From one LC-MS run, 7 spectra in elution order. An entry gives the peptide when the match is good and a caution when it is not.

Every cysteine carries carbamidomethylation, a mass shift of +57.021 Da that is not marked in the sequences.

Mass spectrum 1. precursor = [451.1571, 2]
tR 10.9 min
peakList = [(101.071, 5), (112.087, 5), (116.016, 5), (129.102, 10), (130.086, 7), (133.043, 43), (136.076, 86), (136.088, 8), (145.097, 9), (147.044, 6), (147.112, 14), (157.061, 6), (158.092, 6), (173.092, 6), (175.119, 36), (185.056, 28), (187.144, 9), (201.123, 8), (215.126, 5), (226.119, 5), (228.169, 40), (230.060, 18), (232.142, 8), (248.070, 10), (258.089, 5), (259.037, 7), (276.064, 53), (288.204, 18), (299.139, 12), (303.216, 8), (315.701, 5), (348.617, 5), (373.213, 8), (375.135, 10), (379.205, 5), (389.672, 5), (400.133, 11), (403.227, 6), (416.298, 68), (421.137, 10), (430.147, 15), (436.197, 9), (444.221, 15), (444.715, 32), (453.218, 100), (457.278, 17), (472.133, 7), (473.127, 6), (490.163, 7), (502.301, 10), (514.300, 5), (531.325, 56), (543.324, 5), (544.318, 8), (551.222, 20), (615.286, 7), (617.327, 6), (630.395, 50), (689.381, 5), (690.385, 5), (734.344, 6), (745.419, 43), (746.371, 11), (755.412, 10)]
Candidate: no reliable match

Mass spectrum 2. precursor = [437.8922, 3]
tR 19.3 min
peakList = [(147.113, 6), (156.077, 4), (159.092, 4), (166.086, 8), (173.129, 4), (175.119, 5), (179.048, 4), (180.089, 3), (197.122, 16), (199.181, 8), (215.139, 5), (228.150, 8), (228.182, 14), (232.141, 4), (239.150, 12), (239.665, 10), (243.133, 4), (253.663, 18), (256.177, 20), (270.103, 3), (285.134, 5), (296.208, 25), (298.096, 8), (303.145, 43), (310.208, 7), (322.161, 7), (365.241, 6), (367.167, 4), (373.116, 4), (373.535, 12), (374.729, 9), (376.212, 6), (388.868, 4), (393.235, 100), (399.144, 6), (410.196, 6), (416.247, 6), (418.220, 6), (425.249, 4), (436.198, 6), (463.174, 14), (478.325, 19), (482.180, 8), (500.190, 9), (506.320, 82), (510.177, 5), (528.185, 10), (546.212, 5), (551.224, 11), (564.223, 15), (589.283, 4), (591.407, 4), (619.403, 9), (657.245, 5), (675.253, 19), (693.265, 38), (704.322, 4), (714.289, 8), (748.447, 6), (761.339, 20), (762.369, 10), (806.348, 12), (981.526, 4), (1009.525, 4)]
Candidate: unidentified

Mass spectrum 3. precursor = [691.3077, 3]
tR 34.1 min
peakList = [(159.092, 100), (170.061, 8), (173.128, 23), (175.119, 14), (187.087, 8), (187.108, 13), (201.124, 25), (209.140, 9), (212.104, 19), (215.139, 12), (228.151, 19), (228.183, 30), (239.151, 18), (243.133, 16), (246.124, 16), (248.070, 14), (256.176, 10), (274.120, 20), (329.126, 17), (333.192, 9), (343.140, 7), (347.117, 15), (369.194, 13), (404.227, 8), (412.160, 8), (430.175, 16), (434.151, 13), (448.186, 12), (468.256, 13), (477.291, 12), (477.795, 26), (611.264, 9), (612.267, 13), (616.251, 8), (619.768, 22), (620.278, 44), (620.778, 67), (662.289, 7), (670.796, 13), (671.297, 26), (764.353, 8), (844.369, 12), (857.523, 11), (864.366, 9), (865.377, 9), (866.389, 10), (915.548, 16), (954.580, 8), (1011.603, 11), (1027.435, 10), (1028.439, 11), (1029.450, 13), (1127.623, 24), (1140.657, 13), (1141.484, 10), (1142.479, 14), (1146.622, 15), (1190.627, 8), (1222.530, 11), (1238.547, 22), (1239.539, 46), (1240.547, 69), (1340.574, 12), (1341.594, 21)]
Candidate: none found

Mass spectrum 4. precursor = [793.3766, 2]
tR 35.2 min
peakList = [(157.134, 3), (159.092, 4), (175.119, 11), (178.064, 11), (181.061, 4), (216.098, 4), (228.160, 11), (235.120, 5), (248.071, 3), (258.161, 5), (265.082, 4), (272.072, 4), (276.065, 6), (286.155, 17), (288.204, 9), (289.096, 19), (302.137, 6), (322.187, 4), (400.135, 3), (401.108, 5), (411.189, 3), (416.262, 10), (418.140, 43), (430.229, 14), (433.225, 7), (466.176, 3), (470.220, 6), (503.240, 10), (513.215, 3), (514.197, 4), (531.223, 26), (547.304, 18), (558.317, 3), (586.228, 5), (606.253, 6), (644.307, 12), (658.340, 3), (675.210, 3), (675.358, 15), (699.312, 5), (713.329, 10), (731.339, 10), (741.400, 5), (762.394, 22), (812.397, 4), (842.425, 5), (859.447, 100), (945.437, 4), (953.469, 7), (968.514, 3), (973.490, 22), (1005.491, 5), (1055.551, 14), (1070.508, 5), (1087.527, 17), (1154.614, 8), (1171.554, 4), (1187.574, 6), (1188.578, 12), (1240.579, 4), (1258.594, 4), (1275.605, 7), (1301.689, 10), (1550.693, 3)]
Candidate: CQLEVNKSSHNNR
Probability: 0.40
Other possibilities: CQELVNKSSHNNR (confidence 0.25)
Annotation under the best match: b4 (531.22), b2 (289.10), y1 (175.12), y8-NH3^2+ (470.22), y7 (842.43), b2-NH3 (272.07), b4-NH3 (514.20), b4-H2O (513.22)

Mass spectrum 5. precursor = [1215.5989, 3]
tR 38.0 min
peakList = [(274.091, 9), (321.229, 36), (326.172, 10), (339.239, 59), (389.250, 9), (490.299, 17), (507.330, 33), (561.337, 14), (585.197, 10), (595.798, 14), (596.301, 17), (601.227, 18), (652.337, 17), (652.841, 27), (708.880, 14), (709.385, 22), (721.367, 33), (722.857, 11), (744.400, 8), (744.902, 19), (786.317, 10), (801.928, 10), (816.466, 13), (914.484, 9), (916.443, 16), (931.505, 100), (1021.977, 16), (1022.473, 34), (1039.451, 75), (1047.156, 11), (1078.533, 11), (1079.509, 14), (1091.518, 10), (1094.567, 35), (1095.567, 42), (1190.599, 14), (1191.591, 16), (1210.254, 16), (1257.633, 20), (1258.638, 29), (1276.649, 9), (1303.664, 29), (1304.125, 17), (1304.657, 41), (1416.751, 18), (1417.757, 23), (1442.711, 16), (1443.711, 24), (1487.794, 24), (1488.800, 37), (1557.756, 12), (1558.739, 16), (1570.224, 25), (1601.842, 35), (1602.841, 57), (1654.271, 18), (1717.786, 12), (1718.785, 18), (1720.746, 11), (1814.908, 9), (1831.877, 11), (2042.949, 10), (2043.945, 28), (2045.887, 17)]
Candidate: none found

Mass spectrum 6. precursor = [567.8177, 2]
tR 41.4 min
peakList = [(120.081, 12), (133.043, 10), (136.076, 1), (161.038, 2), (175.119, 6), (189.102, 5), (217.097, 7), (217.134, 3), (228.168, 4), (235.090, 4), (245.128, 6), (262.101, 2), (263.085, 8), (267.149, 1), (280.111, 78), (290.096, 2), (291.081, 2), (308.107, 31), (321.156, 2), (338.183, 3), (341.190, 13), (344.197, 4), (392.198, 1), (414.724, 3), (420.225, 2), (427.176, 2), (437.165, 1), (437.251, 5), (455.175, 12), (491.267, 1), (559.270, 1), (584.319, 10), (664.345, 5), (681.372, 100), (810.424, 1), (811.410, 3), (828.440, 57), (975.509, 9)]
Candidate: KVPEPQPPSR
Probability: 0.80
Annotation: y6 (681.37), y6^2+ (341.19), y5 (584.32), y1 (175.12), y2-NH3 (245.13), y6-NH3 (664.35), b8^2+ (437.25), b2 (228.17), internal-PQPP (420.23), y7 (810.42)

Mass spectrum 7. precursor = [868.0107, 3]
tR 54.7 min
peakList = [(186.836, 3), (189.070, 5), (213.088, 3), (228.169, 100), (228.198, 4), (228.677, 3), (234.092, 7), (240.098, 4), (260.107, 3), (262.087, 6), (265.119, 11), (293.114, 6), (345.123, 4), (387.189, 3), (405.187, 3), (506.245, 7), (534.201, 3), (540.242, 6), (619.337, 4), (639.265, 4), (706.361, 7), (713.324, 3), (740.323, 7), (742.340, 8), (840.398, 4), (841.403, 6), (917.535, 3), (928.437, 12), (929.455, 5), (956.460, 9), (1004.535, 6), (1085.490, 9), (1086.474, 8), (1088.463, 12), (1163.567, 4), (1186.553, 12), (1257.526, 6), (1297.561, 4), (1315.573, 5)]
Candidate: none found

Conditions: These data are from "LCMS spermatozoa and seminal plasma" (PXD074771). Organism of origin: Equus caballus. Ejaculates separated into seminal plasma and sperm pellet; proteins digested and analysed by Vanquish nanoLC with Orbitrap Exploris 240 in DDA mode; Sequest HT search against horse UniProt proteome, 1% FDR. Sample conditions: material: seminal plasma. The digestion used trypsin. Fragmentation technique: HCD.